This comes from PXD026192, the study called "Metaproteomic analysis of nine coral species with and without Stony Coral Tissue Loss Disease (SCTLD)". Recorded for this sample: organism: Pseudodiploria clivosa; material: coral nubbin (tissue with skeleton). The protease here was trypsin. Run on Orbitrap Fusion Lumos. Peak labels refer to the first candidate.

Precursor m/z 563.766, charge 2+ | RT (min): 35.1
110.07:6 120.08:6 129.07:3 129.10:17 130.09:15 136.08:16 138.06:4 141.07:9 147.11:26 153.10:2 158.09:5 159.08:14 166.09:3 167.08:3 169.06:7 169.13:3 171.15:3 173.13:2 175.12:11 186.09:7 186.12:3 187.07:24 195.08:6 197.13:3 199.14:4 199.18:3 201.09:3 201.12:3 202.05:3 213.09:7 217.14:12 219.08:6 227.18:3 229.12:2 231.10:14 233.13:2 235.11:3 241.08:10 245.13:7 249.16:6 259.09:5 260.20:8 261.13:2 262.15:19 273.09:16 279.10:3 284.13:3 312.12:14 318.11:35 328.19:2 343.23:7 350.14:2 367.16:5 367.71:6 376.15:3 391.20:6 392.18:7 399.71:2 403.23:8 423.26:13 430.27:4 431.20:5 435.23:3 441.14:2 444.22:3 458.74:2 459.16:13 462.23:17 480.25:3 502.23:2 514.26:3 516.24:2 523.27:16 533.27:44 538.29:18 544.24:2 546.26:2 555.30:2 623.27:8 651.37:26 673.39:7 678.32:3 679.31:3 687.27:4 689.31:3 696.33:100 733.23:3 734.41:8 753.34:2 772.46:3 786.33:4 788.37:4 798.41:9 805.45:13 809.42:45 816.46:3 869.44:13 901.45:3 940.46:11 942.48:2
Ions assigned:
175.12 y(1)
262.15 y(2)
391.20 y(3)
462.23 y(4)
533.27 y(5)
696.33 y(6)
809.42 y(7)
940.46 y(8)
187.07 b(2)
318.11 b(3)
431.20 b(4)
158.09 y(1)-NH3
444.22 y(4)-H2O
516.24 y(5)-NH3
678.32 y(6)-H2O
679.31 y(6)-NH3
169.06 b(2)-H2O
159.08 a(2)
201.09 int. AE
235.11 int. YA
136.08 immonium Y
Suggested sequence: DAMLYAAESR
Estimated confidence: confident, 99%
Modifications: none | Monoisotopic mass: 1125.5125 Da | Intensity explained: 43% | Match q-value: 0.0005 | Precursor neutral mass: 1125.517 Da